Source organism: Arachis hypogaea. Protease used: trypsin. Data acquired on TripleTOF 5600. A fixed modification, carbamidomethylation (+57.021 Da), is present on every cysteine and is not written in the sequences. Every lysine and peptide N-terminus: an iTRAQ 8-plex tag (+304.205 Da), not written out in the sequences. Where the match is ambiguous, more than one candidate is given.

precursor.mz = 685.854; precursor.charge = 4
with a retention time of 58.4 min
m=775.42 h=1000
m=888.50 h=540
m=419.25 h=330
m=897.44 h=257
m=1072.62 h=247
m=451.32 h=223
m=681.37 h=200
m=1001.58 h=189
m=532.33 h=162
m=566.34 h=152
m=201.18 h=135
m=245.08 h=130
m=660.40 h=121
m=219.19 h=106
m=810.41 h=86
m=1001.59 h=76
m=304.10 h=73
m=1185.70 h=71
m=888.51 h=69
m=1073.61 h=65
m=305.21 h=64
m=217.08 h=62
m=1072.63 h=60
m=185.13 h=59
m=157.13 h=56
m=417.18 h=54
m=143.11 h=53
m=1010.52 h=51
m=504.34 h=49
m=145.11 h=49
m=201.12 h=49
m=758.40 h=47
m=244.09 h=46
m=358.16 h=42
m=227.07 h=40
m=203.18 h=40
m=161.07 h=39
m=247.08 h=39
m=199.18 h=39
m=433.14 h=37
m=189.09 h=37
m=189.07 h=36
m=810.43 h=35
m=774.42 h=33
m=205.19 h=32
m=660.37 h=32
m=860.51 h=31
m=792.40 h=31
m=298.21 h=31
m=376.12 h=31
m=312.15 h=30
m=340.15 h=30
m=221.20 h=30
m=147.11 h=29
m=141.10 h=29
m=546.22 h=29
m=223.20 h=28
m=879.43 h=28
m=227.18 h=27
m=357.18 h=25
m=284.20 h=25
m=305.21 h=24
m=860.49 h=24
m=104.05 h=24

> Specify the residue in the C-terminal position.
Lysine [K].

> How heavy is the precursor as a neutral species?
2739.387 Da. Working: subtract the proton mass 1.00728 from the m/z, then multiply by 4.

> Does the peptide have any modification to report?
Nope.

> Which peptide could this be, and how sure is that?
NLQDIIAILGMDELSEDDK (secure)

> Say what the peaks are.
{"104.05": "imm(M)", "157.13": "internal IA-CO", "161.07": "internal GM-CO", "185.13": "internal IA", "189.07": "internal GM", "217.08": "internal SE", "245.08": "internal DE", "298.21": "internal IIA", "305.21": "tag ion", "376.12": "internal MDE", "417.18": "internal LGMD", "419.25": "b1", "433.14": "internal GMDE", "451.32": "y1", "504.34": "a2", "532.33": "b2", "566.34": "y2", "660.40": "b3", "681.37": "y3", "758.40": "b4-NH3", "775.42": "b4", "792.40": "y4-H2O", "810.41": "y4", "860.51": "a5", "879.43": "y5-H2O", "888.51": "b5", "897.44": "y5", "1001.59": "b6", "1010.52": "y6", "1072.63": "b7", "1185.70": "b8"}

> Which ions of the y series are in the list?
y1, y2, y3, y4, y5 and y6.

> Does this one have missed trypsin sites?
Count: 0.

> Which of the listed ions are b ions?
b1, b2, b3, b4, b5, b6, b7 and b8.

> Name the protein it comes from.
ATP synthase subunit beta (Ahy_B09g099922, A0A444XW75), residues 474 to 492; the same sequence is also encoded elsewhere (other genes: 1).